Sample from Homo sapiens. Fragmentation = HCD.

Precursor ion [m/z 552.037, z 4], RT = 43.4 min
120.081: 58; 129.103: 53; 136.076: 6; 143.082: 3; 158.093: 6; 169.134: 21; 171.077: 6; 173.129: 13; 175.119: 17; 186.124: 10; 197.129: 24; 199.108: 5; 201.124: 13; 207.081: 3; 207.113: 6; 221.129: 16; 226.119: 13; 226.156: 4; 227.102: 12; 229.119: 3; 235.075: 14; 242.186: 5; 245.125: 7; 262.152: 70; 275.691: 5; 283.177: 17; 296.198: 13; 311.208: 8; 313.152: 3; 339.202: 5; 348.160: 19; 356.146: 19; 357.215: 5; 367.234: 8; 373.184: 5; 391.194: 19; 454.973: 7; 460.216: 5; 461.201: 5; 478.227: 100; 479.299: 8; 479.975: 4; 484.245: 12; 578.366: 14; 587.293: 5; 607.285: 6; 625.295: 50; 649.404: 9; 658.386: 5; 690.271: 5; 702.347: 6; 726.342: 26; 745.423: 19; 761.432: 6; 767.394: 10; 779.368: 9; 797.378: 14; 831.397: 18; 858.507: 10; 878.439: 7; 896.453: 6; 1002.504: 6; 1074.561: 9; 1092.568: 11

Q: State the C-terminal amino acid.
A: Arginine (R).

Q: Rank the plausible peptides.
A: M[Oxidation]SLKPEEPGKPVVATFSESR
Confidence: 0.99

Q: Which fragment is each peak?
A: 120.081 Imm-F | 158.093 y1-NH3 | 169.134 int PV-CO | 171.077 b2-CH4SO | 173.129 int SL-CO | 175.119 y1 | 186.124 int GK | 197.129 int PV | 199.108 int PE-CO | 201.124 int SL | 207.081 a2 | 226.156 int KP | 227.102 int PE | 235.075 b2 | 242.186 int LK | 245.125 y2-NH3 | 262.152 y2 | 283.177 int PGK | 296.198 int PVV | 313.152 y5++ | 348.160 b3 | 356.146 int PEE | 367.234 int PVVA | 373.184 y3-H2O | 391.194 y3 | 460.216 y4-H2O | 461.201 y4-NH3 | 478.227 y4 | 479.299 int PGKPV | 578.366 int PGKPVV | 607.285 y5-H2O | 625.295 y5 | 702.347 b6 | 726.342 y6 | 767.394 b7-CH4SO | 779.368 y7-H2O | 797.378 y7 | 831.397 b7 | 878.439 y8-H2O | 896.453 y8 | 1074.561 y10-H2O | 1092.568 y10

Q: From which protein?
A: SIGLEC family-like protein 1 (SIGLECL1, Q8N7X8), residues 168 to 187.

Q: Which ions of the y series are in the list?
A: y1, y2, y3, y4, y5, y6, y7, y8 and y10.